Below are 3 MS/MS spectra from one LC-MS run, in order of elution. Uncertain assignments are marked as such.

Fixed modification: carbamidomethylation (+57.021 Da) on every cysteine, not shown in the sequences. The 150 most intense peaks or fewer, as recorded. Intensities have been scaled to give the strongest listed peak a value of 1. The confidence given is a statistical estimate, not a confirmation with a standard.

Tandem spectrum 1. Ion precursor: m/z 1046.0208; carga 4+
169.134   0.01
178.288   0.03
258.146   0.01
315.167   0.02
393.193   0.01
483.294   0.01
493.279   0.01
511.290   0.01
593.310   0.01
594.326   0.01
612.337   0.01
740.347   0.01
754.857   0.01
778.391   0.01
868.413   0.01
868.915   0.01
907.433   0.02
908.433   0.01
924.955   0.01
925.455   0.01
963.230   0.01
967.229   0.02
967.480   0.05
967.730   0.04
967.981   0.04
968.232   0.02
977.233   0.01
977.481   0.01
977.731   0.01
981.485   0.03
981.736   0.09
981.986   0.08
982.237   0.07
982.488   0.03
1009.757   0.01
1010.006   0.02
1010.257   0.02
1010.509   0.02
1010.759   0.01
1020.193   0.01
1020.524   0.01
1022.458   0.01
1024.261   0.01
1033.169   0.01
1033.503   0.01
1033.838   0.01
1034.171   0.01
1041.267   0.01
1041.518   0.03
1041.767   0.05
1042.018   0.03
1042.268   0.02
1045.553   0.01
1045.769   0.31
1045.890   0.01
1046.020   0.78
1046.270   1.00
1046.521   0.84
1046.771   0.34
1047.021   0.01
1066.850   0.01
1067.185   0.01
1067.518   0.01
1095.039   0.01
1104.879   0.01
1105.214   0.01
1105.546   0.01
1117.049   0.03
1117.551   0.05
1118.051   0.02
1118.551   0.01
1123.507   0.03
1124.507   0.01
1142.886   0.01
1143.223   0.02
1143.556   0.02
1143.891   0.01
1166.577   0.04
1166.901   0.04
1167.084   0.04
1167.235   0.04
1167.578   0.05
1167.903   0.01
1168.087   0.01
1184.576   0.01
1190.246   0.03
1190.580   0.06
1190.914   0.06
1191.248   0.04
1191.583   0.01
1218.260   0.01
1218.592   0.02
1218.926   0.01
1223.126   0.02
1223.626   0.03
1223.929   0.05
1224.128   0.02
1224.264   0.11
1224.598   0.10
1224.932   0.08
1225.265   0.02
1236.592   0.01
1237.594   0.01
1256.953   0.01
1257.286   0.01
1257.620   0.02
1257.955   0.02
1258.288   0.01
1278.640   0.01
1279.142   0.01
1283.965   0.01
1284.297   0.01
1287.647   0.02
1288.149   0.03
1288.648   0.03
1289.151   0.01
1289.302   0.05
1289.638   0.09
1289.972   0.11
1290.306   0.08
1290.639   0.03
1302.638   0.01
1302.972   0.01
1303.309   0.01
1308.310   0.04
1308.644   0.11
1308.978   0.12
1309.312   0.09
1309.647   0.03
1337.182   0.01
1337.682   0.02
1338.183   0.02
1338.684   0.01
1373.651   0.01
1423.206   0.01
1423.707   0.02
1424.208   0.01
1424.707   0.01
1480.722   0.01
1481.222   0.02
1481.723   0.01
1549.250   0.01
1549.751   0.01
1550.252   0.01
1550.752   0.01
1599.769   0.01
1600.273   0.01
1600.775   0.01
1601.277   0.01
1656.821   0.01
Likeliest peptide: RTFTTM[Oxidation]LNDLGVDPHVVEQLTGHQMPGMQRVYNHSR (60%); else none of these (40%)
Neutral mass: 4180.054 Da
Peak labels:
  907.433 b16++
  981.485 b8
  1041.518 b28+++
  1041.767 prec-NH3++++
  1042.018 prec-NH3++++ isotope
  1042.268 prec-NH3++++ 2nd isotope
  1046.020 prec++++
  1046.270 prec++++ isotope
  1046.521 prec++++ 2nd isotope
  1046.771 prec++++ 3rd isotope
  1184.576 y20++
  1302.638 y22++
  1480.722 b13
  1481.723 b13 isotope

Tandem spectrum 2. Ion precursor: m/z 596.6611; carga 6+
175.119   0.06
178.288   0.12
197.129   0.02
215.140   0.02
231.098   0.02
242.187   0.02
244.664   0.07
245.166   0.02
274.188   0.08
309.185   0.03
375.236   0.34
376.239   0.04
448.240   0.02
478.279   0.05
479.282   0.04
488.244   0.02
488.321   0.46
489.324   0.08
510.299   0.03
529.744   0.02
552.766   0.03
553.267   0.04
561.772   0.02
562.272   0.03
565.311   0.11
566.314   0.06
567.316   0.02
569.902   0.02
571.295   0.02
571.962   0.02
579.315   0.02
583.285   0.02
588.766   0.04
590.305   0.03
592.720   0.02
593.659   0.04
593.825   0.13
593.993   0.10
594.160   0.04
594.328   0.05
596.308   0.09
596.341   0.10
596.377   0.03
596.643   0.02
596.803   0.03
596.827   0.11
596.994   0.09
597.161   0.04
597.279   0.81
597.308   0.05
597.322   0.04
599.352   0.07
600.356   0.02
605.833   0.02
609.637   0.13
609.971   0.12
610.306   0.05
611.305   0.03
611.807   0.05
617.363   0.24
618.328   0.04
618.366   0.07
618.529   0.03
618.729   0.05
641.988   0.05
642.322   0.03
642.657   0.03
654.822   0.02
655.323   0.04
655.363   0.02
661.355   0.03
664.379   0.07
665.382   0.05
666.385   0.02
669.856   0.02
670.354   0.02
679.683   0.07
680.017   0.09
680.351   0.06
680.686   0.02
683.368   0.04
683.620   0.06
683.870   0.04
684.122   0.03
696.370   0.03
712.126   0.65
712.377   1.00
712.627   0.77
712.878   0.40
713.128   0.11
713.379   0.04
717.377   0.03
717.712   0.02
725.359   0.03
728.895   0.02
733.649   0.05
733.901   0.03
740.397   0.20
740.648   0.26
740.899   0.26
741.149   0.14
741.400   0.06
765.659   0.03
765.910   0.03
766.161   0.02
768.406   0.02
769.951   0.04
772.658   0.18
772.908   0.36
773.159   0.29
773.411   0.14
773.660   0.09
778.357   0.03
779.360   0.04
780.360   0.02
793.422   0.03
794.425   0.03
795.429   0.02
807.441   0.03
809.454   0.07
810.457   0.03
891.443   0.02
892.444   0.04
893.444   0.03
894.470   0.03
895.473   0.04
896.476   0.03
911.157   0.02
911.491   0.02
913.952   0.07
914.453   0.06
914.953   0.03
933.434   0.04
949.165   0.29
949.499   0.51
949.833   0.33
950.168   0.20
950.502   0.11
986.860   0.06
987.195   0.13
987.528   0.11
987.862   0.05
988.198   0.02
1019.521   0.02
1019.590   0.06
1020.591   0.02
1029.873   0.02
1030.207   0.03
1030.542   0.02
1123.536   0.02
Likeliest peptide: DVRQPEVKEEKPEFDPILLRPVDDLELTVR (90%)
Calculated monoisotopic mass: 3573.9043 Da | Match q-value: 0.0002 | Neutral mass: 3573.923 Da | Residues the ladder does not order: D1-E6, V7-K11, P12-F14, L19-D24
Peak labels:
  175.119 y1
  244.664 y4++
  245.166 y4++ isotope
  274.188 y2
  309.185 y5++
  375.236 y3
  376.239 y3 isotope
  488.321 y4
  489.324 y4 isotope
  571.295 b14+++
  593.659 prec-H2O^6
  593.825 prec-NH3^6
  593.993 prec-NH3^6 isotope
  594.160 prec-NH3^6 2nd isotope
  594.328 prec-NH3^6 3rd isotope
  599.352 y5-H2O
  600.356 y5-H2O isotope
  609.637 b15+++
  609.971 b15+++ isotope
  610.306 b15+++ 2nd isotope
  617.363 y5
  618.366 y5 isotope
  641.988 b16+++
  642.322 b16+++ isotope
  642.657 b16+++ 2nd isotope
  669.856 b11++
  670.354 b11++ isotope
  679.683 b17+++
  680.017 b17+++ isotope
  680.351 b17+++ 2nd isotope
  680.686 b17+++ 3rd isotope
  717.377 b18+++
  717.712 b18+++ isotope
  725.359 b6
  769.951 y13++
  913.952 b15++
  914.453 b15++ isotope
  914.953 b15++ 2nd isotope
  949.165 b24+++
  949.499 b24+++ isotope
  949.833 b24+++ 2nd isotope
  950.168 b24+++ 3rd isotope
  986.860 b25+++
  987.195 b25+++ isotope
  987.528 b25+++ 2nd isotope
  987.862 b25+++ 3rd isotope
  1029.873 b26+++
  1030.207 b26+++ isotope
  1030.542 b26+++ 2nd isotope

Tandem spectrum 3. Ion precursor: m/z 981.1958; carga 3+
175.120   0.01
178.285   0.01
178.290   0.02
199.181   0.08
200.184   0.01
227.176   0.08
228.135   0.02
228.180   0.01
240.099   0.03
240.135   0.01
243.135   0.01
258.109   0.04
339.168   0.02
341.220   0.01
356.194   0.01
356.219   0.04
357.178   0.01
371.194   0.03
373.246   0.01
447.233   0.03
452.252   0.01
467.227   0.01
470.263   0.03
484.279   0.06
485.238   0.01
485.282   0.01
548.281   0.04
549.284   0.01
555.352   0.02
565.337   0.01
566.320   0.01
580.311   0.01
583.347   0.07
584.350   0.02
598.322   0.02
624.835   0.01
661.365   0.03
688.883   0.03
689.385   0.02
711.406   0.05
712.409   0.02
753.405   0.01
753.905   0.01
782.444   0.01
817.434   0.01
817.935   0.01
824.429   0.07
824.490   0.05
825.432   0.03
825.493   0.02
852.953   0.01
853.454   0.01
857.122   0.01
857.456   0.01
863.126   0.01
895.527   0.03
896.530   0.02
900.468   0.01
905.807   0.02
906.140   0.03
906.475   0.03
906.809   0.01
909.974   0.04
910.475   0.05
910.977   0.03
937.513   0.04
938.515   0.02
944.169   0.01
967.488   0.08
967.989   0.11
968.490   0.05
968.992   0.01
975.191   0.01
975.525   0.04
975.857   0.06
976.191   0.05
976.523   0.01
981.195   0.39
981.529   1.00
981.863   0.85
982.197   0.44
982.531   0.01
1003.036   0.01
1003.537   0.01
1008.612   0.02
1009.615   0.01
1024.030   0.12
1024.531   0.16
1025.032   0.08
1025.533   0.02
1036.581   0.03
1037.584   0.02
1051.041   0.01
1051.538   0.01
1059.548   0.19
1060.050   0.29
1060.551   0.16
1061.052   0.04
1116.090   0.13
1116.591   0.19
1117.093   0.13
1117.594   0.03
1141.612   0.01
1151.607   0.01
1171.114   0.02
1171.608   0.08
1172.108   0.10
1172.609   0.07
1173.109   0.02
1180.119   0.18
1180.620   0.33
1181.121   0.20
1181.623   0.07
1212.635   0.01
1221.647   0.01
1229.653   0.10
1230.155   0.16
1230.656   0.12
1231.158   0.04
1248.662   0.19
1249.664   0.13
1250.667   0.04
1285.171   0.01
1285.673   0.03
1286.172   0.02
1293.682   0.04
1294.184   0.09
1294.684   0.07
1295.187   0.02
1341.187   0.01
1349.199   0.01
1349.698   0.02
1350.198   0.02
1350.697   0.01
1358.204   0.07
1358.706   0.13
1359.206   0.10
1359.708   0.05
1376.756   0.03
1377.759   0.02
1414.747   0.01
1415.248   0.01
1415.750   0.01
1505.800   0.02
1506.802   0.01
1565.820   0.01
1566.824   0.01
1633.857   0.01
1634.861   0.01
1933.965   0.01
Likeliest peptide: ILEQVQLALDNAQEKPDVIYLTGGSAR (99%)
Calculated monoisotopic mass: 2940.5557 Da | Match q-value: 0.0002 | Neutral mass: 2940.566 Da | Residues the ladder does not order: G23-A26
Peak labels:
  175.120 y1
  199.181 a2
  200.184 a2 isotope
  227.176 b2
  228.135 QV internal
  228.180 b2 isotope
  240.099 EQ-H2O internal
  243.135 LE internal
  258.109 EQ internal
  339.168 EQV-H2O internal
  341.220 VQL internal
  356.194 QVQ internal
  356.219 b3
  357.178 EQV internal
  371.194 LEQ internal
  447.233 y5
  470.263 LEQV internal
  484.279 b4
  485.238 EQVQ internal
  485.282 b4 isotope
  548.281 y6
  549.284 y6 isotope
  555.352 a5
  565.337 b5-H2O
  566.320 b5-NH3
  583.347 b5
  584.350 b5 isotope
  624.835 y12++
  661.365 y7
  688.883 y13++
  689.385 y13++ isotope
  711.406 b6
  712.409 b6 isotope
  753.405 y14++
  753.905 y14++ isotope
  817.434 y15++
  817.935 y15++ isotope
  824.429 y8
  824.490 b7
  825.432 y8 isotope
  825.493 b7 isotope
  852.953 y16++
  853.454 y16++ isotope
  895.527 b8
  896.530 b8 isotope
  905.807 y25+++
  906.140 y25+++ isotope
  906.475 y25+++ 2nd isotope
  906.809 y25+++ 3rd isotope
  909.974 y17++
  910.475 y17++ isotope
  910.977 y17++ 2nd isotope
  937.513 y9
  938.515 y9 isotope
  967.488 y18++
  967.989 y18++ isotope
  968.490 y18++ 2nd isotope
  968.992 y18++ 3rd isotope
  975.191 prec-H2O+++
  975.525 prec-NH3+++
  975.857 prec-NH3+++ isotope
  976.191 prec-NH3+++ 2nd isotope
  976.523 prec-NH3+++ 3rd isotope
  981.195 prec+++
  981.529 prec+++ isotope
  981.863 prec+++ 2nd isotope
  982.197 prec+++ 3rd isotope
  1003.036 b18++
  1003.537 b18++ isotope
  1008.612 b9
  1009.615 b9 isotope
  1024.030 y19++
  1024.531 y19++ isotope
  1025.032 y19++ 2nd isotope
  1025.533 y19++ 3rd isotope
  1036.581 y10
  1037.584 y10 isotope
  1051.041 y20-NH3++
  1051.538 y20-NH3++ isotope
  1059.548 y20++
  1060.050 y20++ isotope
  1060.551 y20++ 2nd isotope
  1061.052 y20++ 3rd isotope
  1116.090 y21++
  1116.591 y21++ isotope
  1117.093 y21++ 2nd isotope
  1117.594 y21++ 3rd isotope
  1151.607 y11
  1171.114 y22-H2O++
  1171.608 y22-NH3++
  1172.108 y22-NH3++ isotope
  1172.609 y22-NH3++ 2nd isotope
  1173.109 y22-NH3++ 3rd isotope
  1180.119 y22++
  1180.620 y22++ isotope
  1181.121 y22++ 2nd isotope
  1181.623 y22++ 3rd isotope
  1229.653 y23++
  1230.155 y23++ isotope
  1230.656 y23++ 2nd isotope
  1231.158 y23++ 3rd isotope
  1248.662 y12
  1249.664 y12 isotope
  1250.667 y12 2nd isotope
  1285.171 y24-NH3++
  1285.673 y24-NH3++ isotope
  1286.172 y24-NH3++ 2nd isotope
  1293.682 y24++
  1294.184 y24++ isotope
  1294.684 y24++ 2nd isotope
  1295.187 y24++ 3rd isotope
  1349.199 y25-H2O++
  1349.698 y25-NH3++
  1350.198 y25-NH3++ isotope
  1350.697 y25-NH3++ 2nd isotope
  1358.204 y25++
  1358.706 y25++ isotope
  1359.206 y25++ 2nd isotope
  1359.708 y25++ 3rd isotope
  1376.756 y13
  1377.759 y13 isotope
  1414.747 y26++
  1415.248 y26++ isotope
  1415.750 y26++ 2nd isotope
  1505.800 y14
  1506.802 y14 isotope
  1565.820 b14
  1566.824 b14 isotope
  1633.857 y15
  1634.861 y15 isotope
  1933.965 y18

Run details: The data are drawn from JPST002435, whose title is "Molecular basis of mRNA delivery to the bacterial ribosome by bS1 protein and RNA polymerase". The sample was obtained from Escherichia coli. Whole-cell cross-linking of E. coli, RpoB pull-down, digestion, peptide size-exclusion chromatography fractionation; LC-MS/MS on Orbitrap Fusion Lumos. Experimental condition: fraction: peptide SEC fraction 6. Digested with trypsin. Run on Orbitrap Fusion Lumos, fragmented with HCD.